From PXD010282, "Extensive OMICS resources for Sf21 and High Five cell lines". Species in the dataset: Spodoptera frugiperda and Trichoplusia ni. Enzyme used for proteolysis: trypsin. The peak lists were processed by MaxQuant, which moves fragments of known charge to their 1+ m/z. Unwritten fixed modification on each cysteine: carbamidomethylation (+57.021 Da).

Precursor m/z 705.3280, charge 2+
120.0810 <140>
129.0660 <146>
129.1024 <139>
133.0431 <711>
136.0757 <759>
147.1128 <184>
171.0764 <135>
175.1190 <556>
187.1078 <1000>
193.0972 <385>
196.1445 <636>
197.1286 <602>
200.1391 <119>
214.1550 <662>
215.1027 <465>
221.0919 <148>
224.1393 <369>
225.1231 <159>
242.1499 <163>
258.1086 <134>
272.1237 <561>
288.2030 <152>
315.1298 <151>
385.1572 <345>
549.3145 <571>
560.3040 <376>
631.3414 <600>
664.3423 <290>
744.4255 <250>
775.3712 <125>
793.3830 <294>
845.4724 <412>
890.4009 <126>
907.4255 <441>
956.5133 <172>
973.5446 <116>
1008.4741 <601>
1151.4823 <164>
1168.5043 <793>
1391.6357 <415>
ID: QLCTNEDNFLR (high, 99%)
Theoretical neutral mass: 1408.6405 Da
Precursor error: +0.7 ppm
Intensity explained: 46%
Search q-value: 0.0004
Observed mass: 1408.641 Da
Residues the ladder does not order: Q1-L2, N8-F9
Ions assigned: 1168.5043 y9 | 133.0431 imm(C(cam)) | 214.1550 a2 | 1008.4741 y8 | 549.3145 y4 | 175.1190 y1 | 907.4255 y7 | 224.1393 b2-H2O | 385.1572 b3-NH3 | 793.3830 y6 | 664.3423 y5 | 1151.4823 y9-NH3 | 242.1499 b2 | 225.1231 b2-NH3 | 288.2030 y2 | 120.0810 imm(F) | 890.4009 y7-NH3 | 775.3712 y6-H2O